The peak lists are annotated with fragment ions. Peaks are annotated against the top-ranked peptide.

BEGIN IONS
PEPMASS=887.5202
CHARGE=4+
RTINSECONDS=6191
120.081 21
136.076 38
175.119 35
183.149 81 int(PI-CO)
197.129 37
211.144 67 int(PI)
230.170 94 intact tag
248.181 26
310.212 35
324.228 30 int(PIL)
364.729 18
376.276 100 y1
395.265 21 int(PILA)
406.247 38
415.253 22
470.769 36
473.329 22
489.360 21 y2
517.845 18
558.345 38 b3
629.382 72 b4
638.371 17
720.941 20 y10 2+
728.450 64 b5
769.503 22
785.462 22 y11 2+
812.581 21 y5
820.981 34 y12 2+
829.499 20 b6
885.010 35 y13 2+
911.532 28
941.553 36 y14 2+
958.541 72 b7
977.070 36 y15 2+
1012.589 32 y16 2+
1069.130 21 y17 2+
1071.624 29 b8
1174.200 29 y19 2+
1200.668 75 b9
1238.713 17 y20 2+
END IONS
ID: (+229.16)-SLQAVTELEPILAALQAENTEQRPLLLK(+229.16) - 0.99
Modifications: a TMT 6/10/11-plex tag on the N-terminus and a TMT 6/10/11-plex tag on K28; Molecular formula: C153[13C]8H274N38[15N]2O48; Monoisotopic mass: 3546.0438 Da; Precursor error: +2.2 ppm; Share of listed intensity explained: 72%; Bonds covered: 18 of 27; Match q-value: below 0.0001; Residues whose order the peaks leave open: S1-Q3, P10-I11, N19-R23, P24-L26

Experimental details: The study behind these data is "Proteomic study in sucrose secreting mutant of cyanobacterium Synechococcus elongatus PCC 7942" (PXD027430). Organism(s): Synechococcus elongatus PCC 7942 = FACHB-805. Sample details: strain: PCC 7942. The enzyme used for digestion was trypsin. The mass spectrometer was Q Exactive HF.